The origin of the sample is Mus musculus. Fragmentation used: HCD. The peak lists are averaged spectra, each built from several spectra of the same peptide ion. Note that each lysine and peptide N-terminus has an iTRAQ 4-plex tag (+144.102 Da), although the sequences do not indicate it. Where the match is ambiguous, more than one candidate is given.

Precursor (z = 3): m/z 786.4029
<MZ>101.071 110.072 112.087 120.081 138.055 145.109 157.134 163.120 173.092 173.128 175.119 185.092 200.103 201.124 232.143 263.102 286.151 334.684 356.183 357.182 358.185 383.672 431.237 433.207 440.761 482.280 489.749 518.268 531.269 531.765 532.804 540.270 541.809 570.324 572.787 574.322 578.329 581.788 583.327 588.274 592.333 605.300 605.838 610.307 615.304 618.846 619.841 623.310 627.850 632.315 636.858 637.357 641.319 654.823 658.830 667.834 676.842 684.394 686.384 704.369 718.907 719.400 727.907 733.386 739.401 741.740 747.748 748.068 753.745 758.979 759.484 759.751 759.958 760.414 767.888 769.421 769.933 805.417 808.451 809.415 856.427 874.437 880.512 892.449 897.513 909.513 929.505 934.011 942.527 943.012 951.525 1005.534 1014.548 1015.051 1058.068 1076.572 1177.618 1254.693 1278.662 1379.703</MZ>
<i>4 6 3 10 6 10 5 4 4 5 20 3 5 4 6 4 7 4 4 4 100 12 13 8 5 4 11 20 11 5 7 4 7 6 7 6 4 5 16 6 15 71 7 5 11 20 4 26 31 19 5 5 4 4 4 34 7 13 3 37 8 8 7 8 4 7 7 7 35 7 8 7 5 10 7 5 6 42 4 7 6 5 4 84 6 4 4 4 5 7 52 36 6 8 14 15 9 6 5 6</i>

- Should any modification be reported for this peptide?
  Yes, it carries phosphorylation on S3.

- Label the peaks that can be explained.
    175.119 y1
  431.237 y4
  518.268 y5
  605.300 y6
  704.369 y7
  805.417 y8
  892.449 y9
  1005.534 y10
  1076.572 y11
  1177.618 y12
  1278.662 y13
  1379.703 y14
  951.525 y19++
  232.143 b1
  383.672 b6++
  433.207 b7++
  489.749 b8++
  540.270 b9++
  641.319 b11++
  676.842 b12++
  733.386 b13++
  286.151 y2-NH3
  588.274 y6-NH3
  874.437 y9-H2O
  942.527 y19-H2O++
  943.012 y19-NH3++
  1014.548 y21-H3PO4++
  358.185 b3-H3PO4
  334.684 b6-H3PO4++
  880.512 b8-H3PO4
  440.761 b8-H3PO4++
  531.269 b9-H2O++
  531.765 b9-NH3++
  541.809 b10-H3PO4++
  581.788 b10-H2O++
  592.333 b11-H3PO4++
  632.315 b11-H2O++
  1254.693 b12-H3PO4
  627.850 b12-H3PO4++
  667.834 b12-H2O++
  684.394 b13-H3PO4++
  727.907 b14-H3PO4++
  767.888 b14-H2O++
  753.745 precursor-H3PO4+++
  173.092 TA internal
  173.128 LS-CO internal
  200.103 AQ internal
  201.124 LS internal
  101.071 immonium Q
  112.087 immonium R-NH3
  145.109 intact tag
  1015.051 y21-H3PO4++ isotope

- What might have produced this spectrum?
  SGS(ph)PGRVLTTTALSTVSSGAQR
Confidence: 0.98
Also possible: none

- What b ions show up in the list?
  b1, b6, b7, b8, b9, b11, b12 and b13.

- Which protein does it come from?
  CLIP-associating protein 2 (Clasp2, Q8BRT1), residues 467 to 488.

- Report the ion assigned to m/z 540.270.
  m/z 540.270 represents b9++, namely the first 9 residues (SGSPGRVLT), charge 2+.